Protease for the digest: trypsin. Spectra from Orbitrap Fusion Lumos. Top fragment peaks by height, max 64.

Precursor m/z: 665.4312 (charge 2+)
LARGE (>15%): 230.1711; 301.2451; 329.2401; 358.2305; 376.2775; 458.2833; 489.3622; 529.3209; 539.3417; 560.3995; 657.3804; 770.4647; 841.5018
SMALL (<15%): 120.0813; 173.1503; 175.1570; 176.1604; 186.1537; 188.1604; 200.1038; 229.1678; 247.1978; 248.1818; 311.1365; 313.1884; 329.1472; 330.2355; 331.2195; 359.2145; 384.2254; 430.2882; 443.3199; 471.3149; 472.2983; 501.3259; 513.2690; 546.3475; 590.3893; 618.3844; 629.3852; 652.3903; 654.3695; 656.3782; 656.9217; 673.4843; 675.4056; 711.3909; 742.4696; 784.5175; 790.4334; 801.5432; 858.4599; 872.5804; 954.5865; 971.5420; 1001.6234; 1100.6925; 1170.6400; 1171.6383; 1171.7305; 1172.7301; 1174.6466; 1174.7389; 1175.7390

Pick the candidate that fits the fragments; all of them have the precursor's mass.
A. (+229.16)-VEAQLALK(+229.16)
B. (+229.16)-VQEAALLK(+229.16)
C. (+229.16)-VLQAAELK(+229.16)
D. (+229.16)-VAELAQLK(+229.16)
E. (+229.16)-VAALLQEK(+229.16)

Final answer: A, (+229.16)-VEAQLALK(+229.16). Match counts for b and y ions: 14 for A, 8 for B, 6 for C, 8 for D and 5 for E.

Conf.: confident, 99%
Identified fragments:
230.1711 → cleaved tag
376.2775 → y1
657.3804 → b4
458.2833 → b2
770.4647 → b5
841.5018 → b6
560.3995 → y3
301.2451 → a1
329.2401 → b1
489.3622 → y2
529.3209 → b3
673.4843 → y4
629.3852 → a4
1001.6234 → y7
872.5804 → y6
430.2882 → a2
954.5865 → b7
501.3259 → a3
801.5432 → y5
742.4696 → a5
329.1472 → internal EAQ
313.1884 → internal AQL
784.5175 → y5-NH3
200.1038 → internal AQ
656.9217 → precursor-NH3++
311.1365 → internal EAQ-H2O
384.2254 → internal AQLA
Probably co-isolated: (+229.16)-QIFGDYK(+229.16)/2 at m/z 664.89, with b2 471.3149, y2 539.3417, b3 618.3844, y3 654.3695, b4 675.4056, y4 711.3909, b5 790.4334, y5 858.4599, y6 971.5420